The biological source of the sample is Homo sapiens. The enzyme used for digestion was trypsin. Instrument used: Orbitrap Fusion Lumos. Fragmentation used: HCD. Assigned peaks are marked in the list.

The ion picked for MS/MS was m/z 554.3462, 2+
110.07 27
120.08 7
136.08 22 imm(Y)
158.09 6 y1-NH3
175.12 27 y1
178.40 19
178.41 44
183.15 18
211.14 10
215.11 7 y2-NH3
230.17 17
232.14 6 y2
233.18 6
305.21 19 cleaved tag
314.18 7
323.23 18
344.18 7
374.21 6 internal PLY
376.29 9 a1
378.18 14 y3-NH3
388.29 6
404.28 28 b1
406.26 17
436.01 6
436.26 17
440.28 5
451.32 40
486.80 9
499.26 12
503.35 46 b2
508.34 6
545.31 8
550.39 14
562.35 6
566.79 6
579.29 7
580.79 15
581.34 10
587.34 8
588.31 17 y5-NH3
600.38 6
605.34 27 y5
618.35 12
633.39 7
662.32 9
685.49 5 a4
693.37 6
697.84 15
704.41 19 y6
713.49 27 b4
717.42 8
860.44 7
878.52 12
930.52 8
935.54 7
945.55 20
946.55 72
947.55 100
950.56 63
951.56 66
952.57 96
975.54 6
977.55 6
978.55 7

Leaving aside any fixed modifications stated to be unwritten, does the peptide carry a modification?
The answer is yes: a TMTpro tag on the N-terminus.

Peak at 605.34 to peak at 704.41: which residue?
The interval measures 99.07 and matches valine (V), residue mass 99.07.

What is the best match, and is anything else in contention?
1. [TMTpro]-VVPLYGR, probability 0.95

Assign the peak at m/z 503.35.
The signal at m/z 503.35 corresponds to b2, namely the first 2 residues (VV), charge 1+.

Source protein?
E3 ubiquitin-protein ligase RNF5 (RNF5, Q99942), residues 76 to 82.